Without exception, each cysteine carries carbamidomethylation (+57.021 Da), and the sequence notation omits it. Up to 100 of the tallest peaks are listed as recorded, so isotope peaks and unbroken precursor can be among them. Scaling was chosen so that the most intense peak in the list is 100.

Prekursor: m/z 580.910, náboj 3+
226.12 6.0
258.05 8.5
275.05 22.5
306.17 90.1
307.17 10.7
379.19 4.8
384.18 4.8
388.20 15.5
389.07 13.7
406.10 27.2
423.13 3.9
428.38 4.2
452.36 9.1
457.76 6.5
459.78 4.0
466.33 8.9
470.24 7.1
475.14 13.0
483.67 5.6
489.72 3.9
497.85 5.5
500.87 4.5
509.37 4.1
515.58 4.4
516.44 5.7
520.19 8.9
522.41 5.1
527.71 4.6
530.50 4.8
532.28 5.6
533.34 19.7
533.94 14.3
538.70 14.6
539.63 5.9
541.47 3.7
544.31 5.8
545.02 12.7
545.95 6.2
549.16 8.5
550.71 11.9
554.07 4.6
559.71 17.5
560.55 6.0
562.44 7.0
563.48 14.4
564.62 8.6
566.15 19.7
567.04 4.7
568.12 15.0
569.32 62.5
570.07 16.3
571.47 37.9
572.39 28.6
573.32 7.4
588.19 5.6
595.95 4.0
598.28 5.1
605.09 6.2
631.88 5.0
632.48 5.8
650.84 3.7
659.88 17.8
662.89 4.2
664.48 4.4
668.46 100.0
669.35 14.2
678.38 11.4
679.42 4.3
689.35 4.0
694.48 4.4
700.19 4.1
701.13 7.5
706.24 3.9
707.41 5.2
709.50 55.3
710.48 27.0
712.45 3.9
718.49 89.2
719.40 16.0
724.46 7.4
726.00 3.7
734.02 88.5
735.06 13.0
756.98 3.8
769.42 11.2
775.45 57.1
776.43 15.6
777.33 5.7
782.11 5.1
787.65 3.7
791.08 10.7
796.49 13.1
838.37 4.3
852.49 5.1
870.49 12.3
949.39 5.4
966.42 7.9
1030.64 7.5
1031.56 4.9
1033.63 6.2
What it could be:
1. CNMCGTNKPGTVDMR (prob. 0.99)
Modifications: only the fixed ones
Elemental formula: C66H113N23O24S4
Theoretical neutral mass: 1739.7212 Da
Explained intensity: 50%
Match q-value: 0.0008
Neutral mass: 1739.708 Da
Residues whose order the peaks leave open: G10-T11, V12-D13, M14-R15
Peak labels:
  306.17 y2
  520.19 y4
  678.38 y6
  775.45 y7
  452.36 y8++
  509.37 y9++
  559.71 y10++
  668.46 y12++
  734.02 y13++
  791.08 y14++
  275.05 b2
  406.10 b3
  566.15 b4
  838.37 b7
  966.42 b8
  532.28 b9++
  718.49 b13++
  258.05 b2-NH3
  549.16 b4-NH3
  706.24 b6-H2O
  709.50 b13-H2O++
  388.20 y7++ or b3-H2O
  567.04 b4 iso1
  679.42 y6 iso1
  776.43 y7 iso1

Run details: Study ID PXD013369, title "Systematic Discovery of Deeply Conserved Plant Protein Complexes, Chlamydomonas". Sample organism: Chlamydomonas reinhardtii. Sample conditions: run type: fraction series; strain: UTEX 2337 (cell wall-less); material: whole cells; extract: nuclear extract (CelLytic PN kit); method: size exclusion fractionation (BioSep-SEC-s4000), Orbitrap Fusion; fraction: 34. The proteins had been digested by trypsin. Fragment tolerance: 0.5 m/z.